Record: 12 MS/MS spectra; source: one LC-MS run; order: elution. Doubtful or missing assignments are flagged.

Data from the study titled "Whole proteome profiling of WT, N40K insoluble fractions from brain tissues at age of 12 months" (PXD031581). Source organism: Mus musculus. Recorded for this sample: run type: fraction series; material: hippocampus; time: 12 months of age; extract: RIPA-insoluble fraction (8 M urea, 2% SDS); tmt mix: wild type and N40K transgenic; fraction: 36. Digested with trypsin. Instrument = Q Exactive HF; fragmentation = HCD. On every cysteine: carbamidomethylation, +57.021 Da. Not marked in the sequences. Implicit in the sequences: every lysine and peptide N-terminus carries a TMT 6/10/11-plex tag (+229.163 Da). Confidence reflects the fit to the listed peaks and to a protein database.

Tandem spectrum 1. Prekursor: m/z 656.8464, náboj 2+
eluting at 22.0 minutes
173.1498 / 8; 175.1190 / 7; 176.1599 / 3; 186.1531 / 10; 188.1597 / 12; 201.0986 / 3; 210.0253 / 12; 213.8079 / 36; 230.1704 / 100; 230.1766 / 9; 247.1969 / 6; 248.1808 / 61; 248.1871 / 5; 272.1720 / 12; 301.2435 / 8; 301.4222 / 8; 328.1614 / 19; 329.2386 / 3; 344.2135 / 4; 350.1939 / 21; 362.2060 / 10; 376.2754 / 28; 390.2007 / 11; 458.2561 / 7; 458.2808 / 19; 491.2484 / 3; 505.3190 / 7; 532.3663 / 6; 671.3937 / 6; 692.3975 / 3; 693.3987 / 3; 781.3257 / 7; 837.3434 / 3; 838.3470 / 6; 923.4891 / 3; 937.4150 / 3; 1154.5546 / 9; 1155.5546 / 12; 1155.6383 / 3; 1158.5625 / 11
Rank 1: CTECGVK via the M+1 peak (85%)
Share of listed intensity explained: 34%; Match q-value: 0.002; Stretches of unproven order: none
Annotated peaks:
- 230.1704: whole tag
- 376.2754: y1
- 390.2007: b1
- 362.2060: a1
- 838.3470: b5 isotope
- 532.3663: y3
- 693.3987: y4 isotope
- 692.3975: y4
- 491.2484: b2
- 837.3434: b5

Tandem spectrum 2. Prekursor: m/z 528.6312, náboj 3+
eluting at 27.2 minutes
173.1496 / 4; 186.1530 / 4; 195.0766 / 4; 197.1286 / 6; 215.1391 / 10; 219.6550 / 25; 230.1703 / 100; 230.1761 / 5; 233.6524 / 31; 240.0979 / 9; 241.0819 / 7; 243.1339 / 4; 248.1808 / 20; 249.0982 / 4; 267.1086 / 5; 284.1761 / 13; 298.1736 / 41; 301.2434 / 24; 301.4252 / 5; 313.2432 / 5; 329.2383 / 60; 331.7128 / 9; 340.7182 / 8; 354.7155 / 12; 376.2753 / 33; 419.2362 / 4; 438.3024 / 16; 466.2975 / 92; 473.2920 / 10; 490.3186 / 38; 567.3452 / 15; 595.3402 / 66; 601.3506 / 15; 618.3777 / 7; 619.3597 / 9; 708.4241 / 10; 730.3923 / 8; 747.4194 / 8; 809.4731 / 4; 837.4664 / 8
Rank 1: VHELEQQ[Deamidated]NK (70%); else VHELEQ[Deamidated]QNK (30%)
The peaks do not settle the modification site.
Annotated peaks (best match):
- 230.1703: whole tag
- 466.2975: b2
- 595.3402: b3
- 329.2383: b1
- 298.1736: b3++
- 490.3186: y2
- 376.2753: y1
- 233.6524: b2++
- 301.2434: a1
- 438.3024: a2
- 601.3506: y3-H2O
- 567.3452: a3
- 354.7155: b4++
- 708.4241: b4
- 215.1391: int EL-CO
- 473.2920: y2-NH3
- 619.3597: y3
- 747.4194: y4
- 730.3923: y4-NH3
- 837.4664: b5
- 267.1086: int HE
- 249.0982: int HE-H2O
- 419.2362: b5++
- 243.1339: int EL
- 809.4731: a5

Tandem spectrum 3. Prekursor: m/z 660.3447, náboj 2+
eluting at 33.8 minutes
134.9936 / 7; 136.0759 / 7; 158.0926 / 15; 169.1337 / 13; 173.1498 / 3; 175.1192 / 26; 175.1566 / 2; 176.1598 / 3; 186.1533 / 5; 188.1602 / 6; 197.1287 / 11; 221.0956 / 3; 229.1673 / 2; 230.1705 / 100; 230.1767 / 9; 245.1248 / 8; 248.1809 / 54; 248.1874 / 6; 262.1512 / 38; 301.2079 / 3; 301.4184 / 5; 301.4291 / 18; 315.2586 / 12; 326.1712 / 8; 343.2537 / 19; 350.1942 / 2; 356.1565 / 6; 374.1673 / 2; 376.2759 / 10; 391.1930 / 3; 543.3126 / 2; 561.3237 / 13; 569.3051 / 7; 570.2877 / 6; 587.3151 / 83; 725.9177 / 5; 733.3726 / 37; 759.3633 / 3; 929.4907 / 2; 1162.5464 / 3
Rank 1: LW[Dioxidation]GDPVESR (90%)
Share of listed intensity explained: 72%; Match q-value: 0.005; Stretches of unproven order: G3-D4, P5-V6
Annotated peaks:
- 230.1705: whole tag
- 587.3151: y5
- 262.1512: y2
- 733.3726: b4
- 175.1192: y1
- 343.2537: b1
- 158.0926: y1-NH3
- 561.3237: b2
- 169.1337: int PV-CO
- 315.2586: a1
- 197.1287: int PV
- 326.1712: int PVE
- 245.1248: y2-NH3
- 569.3051: y5-H2O
- 570.2877: y5-NH3
- 759.3633: y7
- 391.1930: y3
- 929.4907: b6
- 543.3126: b2-H2O
- 374.1673: y3-NH3

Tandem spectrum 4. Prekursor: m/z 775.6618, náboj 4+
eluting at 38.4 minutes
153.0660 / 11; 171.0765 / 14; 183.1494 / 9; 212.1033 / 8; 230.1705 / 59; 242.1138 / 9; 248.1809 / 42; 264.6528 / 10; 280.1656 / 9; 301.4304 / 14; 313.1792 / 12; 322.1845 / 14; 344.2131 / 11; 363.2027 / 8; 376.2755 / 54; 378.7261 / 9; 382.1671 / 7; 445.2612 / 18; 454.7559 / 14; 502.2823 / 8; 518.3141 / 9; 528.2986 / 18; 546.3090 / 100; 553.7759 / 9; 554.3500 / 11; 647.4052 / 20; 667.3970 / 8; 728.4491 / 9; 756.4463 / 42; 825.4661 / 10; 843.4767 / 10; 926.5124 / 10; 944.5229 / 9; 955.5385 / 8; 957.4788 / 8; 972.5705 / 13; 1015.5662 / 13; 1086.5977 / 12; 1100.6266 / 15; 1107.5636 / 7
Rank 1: SQTPLSTAAVSSQDTASHGAPLDRN[Deamidated]K via the M+1 peak (90%)
Share of listed intensity explained: 64%; Stretches of unproven order: S1-Q2, P4-L5, S11-H18, G19-A20, P21-D23, R24-N25
Annotated peaks:
- 546.3090: b3
- 230.1705: whole tag
- 376.2755: y1
- 756.4463: b5
- 647.4052: y3
- 445.2612: b2
- 528.2986: b3-H2O
- 1100.6266: y8
- 972.5705: y6
- 1015.5662: b8
- 1086.5977: b9
- 926.5124: b7-H2O
- 843.4767: b6
- 825.4661: b6-H2O
- 944.5229: b7
- 728.4491: a5
- 518.3141: a3
- 957.4788: y16++
- 955.5385: y6-NH3

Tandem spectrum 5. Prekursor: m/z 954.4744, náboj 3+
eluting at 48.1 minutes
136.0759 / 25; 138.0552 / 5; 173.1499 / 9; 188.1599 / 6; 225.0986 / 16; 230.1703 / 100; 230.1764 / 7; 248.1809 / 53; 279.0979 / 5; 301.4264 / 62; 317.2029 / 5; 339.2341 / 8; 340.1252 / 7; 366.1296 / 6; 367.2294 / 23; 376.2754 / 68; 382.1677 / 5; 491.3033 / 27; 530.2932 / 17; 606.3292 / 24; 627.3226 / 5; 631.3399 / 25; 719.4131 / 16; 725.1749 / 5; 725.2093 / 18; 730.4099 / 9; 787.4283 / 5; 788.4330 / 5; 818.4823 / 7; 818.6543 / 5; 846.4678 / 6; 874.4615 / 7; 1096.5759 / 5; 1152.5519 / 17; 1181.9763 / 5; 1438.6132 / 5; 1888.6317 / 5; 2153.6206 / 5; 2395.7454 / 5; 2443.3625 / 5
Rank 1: HYTVGSYDSLTSHSDYVIDDK via the M+1 peak (99%)
Share of listed intensity explained: 67%; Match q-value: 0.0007; Stretches of unproven order: Y7-D8, S9-S14, D15-Y16
Annotated peaks:
- 230.1703: whole tag
- 376.2754: y1
- 491.3033: y2
- 136.0759: Y immonium
- 631.3399: b3
- 606.3292: y3
- 367.2294: b1
- 1152.5519: b8
- 530.2932: b2
- 225.0986: int SH
- 719.4131: y4
- 730.4099: b4
- 339.2341: a1
- 818.4823: y5
- 874.4615: b6
- 340.1252: int HSD
- 366.1296: int SYD
- 846.4678: a6
- 279.0979: int YD
- 788.4330: b5 isotope
- 787.4283: b5
- 1096.5759: y7

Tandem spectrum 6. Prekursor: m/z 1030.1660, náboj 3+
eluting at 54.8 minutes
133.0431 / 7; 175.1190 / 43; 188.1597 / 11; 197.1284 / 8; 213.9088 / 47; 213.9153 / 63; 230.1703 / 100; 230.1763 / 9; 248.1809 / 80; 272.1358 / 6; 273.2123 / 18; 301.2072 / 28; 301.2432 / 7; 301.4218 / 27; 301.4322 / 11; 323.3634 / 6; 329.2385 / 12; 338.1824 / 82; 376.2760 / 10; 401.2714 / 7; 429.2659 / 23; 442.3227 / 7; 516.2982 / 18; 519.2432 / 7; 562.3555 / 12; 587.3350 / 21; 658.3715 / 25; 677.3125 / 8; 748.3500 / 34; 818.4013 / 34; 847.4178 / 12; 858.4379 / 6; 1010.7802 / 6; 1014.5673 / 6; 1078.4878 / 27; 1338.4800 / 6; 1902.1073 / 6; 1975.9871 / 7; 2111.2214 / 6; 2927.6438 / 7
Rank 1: AQSAACMEISLPVTTEETRENSYNR via the M+2 peak (85%)
Share of listed intensity explained: 41%; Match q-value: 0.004; Stretches of unproven order: M7-E8, I9-N24
Annotated peaks:
- 230.1703: whole tag
- 175.1190: y1
- 818.4013: b6
- 301.2072: b1
- 1078.4878: b8
- 658.3715: b5
- 429.2659: b2
- 587.3350: b4
- 273.2123: a1
- 516.2982: b3
- 133.0431: C(cam) immonium
- 401.2714: a2
- 272.1358: y2-NH3

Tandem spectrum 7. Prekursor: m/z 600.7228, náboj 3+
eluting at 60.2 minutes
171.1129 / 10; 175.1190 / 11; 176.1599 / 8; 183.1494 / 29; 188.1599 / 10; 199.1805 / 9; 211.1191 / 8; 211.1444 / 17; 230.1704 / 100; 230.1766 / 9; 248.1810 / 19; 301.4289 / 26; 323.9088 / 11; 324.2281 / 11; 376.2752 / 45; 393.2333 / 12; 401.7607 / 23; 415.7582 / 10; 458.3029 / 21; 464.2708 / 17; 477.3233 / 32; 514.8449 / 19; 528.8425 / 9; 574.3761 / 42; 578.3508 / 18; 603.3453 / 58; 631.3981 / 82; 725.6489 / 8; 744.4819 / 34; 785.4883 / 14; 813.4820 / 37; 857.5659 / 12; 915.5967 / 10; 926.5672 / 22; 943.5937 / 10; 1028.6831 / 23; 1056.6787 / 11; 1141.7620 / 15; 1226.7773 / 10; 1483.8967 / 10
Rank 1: YARPIIILGPTK (99%)
Share of listed intensity explained: 73%; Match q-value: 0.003; Peptide ends: one end was not made by the enzyme; Stretches of unproven order: R3-I5
Annotated peaks:
- 230.1704: whole tag
- 631.3981: y4
- 603.3453: b3-NH3
- 376.2752: y1
- 574.3761: y3
- 813.4820: b5-NH3
- 744.4819: y5
- 477.3233: y2
- 183.1494: int PI-CO
- 1028.6831: a7
- 926.5672: b6-NH3
- 211.1444: int PI
- 464.2708: b2
- 393.2333: b1
- 857.5659: y6
- 1056.6787: b7
- 324.2281: int PII
- 943.5937: b6
- 415.7582: b5++
- 915.5967: a6
- 1226.7773: b9
- 171.1129: int LG
- 528.8425: b7++

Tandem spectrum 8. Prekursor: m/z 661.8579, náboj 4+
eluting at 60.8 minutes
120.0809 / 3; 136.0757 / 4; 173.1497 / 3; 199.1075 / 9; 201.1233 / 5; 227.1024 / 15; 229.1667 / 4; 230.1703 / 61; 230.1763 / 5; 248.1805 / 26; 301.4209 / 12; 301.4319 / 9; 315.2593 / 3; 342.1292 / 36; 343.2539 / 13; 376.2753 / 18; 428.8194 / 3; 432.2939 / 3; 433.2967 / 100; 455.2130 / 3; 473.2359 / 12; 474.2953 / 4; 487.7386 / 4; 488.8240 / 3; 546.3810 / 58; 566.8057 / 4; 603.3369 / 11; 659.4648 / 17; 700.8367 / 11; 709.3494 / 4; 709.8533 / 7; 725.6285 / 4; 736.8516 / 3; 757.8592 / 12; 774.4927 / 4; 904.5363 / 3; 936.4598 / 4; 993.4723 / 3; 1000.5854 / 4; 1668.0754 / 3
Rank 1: LMEREEREN[Deamidated]NLPEDILGK (85%)
Share of listed intensity explained: 80%; Stretches of unproven order: R4-N9, N10-L11, P12-E13
Annotated peaks:
- 433.2967: y2
- 230.1703: whole tag
- 546.3810: y3
- 342.1292: int PED
- 376.2753: y1
- 659.4648: y4
- 227.1024: int PE
- 343.2539: b1
- 473.2359: b9+++
- 757.8592: b10-NH3++
- 700.8367: b9-NH3++
- 603.3369: b3
- 199.1075: int PE-CO
- 709.8533: b9++ isotope
- 709.3494: b9++
- 1000.5854: y7
- 774.4927: y5
- 474.2953: b2
- 315.2593: a1
- 455.2130: int LPED
- 993.4723: b14++

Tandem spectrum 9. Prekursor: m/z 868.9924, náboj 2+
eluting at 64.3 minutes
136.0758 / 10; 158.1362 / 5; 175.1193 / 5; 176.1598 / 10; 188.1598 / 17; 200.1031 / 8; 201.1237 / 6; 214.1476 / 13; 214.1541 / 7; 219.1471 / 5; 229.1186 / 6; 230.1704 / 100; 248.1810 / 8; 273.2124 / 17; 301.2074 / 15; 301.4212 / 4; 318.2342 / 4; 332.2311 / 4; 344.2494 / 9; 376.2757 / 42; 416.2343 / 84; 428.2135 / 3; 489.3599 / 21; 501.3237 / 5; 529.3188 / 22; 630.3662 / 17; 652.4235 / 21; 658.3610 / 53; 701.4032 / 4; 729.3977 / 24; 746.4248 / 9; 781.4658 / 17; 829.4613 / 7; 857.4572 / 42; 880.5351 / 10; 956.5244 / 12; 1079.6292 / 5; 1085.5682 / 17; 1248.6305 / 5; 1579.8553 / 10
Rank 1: ADLEAQVEYLK (75%)
Annotated peaks:
- 230.1704: whole tag
- 416.2343: b2
- 658.3610: b4
- 857.4572: b6
- 376.2757: y1
- 729.3977: b5
- 529.3188: b3
- 489.3599: y2
- 652.4235: y3
- 273.2124: a1
- 781.4658: y4
- 630.3662: a4
- 1085.5682: b8
- 301.2074: b1
- 956.5244: b7
- 880.5351: y5
- 136.0758: Y immonium
- 200.1031: int AQ
- 829.4613: a6
- 229.1186: int DL
- 201.1237: int DL-CO
- 1248.6305: b9
- 1079.6292: y7
- 501.3237: a3
- 701.4032: a5
- 428.2135: int EAQV

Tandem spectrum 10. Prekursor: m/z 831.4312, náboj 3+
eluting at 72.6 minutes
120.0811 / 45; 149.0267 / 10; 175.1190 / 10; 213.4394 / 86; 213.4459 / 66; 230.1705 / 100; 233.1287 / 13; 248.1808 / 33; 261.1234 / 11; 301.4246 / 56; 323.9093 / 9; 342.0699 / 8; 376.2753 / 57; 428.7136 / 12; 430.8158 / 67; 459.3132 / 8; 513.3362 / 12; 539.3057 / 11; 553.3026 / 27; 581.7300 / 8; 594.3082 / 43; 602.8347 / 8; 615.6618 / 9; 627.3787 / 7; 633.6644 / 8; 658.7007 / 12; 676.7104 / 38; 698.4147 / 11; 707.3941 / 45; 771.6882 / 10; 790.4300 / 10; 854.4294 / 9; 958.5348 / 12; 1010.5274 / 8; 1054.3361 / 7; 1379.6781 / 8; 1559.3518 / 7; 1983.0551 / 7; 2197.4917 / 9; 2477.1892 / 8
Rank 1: YSNIM[Oxidation]ISQFGFPYANHK via the M+1 peak (60%); else YSNIM[Oxidation]ISQ[Deamidated]FGFPYANHK (35%)
The 1 Da shift has two readings: isotope or deamidation.
Annotated peaks (best match):
- 230.1705: whole tag
- 376.2753: y1
- 707.3941: b4
- 120.0811: F immonium
- 594.3082: b3
- 553.3026: y7++
- 958.5348: y6
- 513.3362: y2
- 698.4147: y4
- 790.4300: b5-CH4SO
- 854.4294: b5
- 627.3787: y3

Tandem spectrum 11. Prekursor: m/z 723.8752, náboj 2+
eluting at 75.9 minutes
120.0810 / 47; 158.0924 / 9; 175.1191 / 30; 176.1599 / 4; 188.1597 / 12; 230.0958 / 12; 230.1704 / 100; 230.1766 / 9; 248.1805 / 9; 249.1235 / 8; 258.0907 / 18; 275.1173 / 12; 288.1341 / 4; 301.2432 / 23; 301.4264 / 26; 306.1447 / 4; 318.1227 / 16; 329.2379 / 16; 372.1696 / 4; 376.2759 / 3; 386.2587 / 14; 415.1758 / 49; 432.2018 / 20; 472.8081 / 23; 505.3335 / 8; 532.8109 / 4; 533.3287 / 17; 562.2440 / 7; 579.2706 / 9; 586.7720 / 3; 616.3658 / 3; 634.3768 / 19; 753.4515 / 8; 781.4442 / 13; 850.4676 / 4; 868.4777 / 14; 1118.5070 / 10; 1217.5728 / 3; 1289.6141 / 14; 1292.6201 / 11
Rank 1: VGFTFSFPCR (99%)
Share of listed intensity explained: 78%; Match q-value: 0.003; Peptide ends: one end was not made by the enzyme; Stretches of unproven order: P8-C9
Annotated peaks:
- 230.1704: whole tag
- 415.1758: y3-NH3
- 120.0810: F immonium
- 175.1191: y1
- 301.2432: a1
- 432.2018: y3
- 634.3768: b4
- 258.0907: int PC
- 533.3287: b3
- 329.2379: b1
- 318.1227: y2-NH3
- 868.4777: b6
- 386.2587: b2
- 781.4442: b5
- 230.0958: int PC-CO
- 1118.5070: y9
- 579.2706: y4
- 158.0924: y1-NH3
- 505.3335: a3
- 249.1235: int FT
- 753.4515: a5
- 562.2440: y4-NH3
- 850.4676: b6-H2O
- 288.1341: int GFT-H2O
- 306.1447: int GFT
- 616.3658: b4-H2O

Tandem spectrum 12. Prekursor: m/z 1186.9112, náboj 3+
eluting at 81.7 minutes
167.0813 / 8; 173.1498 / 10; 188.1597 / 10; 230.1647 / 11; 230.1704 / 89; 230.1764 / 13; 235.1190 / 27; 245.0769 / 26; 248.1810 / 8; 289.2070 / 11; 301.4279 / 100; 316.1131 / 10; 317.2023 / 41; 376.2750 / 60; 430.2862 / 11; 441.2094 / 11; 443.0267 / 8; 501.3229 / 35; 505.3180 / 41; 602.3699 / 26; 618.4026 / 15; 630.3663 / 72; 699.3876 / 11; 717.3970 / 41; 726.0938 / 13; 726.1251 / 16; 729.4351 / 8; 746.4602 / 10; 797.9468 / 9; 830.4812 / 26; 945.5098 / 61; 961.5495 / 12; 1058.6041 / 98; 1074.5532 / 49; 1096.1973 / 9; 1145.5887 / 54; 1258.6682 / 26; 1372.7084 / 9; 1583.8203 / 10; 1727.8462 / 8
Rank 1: SLAESIDEALNCHPSGPM[Oxidation]SEEPGSAQLEK via the M+1 peak (65%); else SLAESIDEALNCHP[Oxidation]SGPMSEEPGSAQLEK via the M+1 peak (15%); else SLAESIDEALNCHPSGP[Oxidation]MSEEPGSAQLEK via the M+1 peak (15%)
The peaks do not settle the modification site.
Annotated peaks (best match):
- 1058.6041: y8
- 230.1704: whole tag
- 630.3663: b4
- 945.5098: b7
- 376.2750: y1
- 1145.5887: b9
- 1074.5532: b8
- 717.3970: b5
- 317.2023: b1
- 505.3180: y2
- 501.3229: b3
- 235.1190: int HP
- 245.0769: int DE
- 1258.6682: b10
- 830.4812: b6
- 602.3699: a4
- 618.4026: y3
- 961.5495: y7
- 430.2862: b2
- 699.3876: b5-H2O
- 289.2070: a1
- 441.2094: int PGSAQ
- 316.1131: int DEA
- 1583.8203: y13-CH4SO
- 746.4602: y4
- 1372.7084: b11
- 729.4351: y4-NH3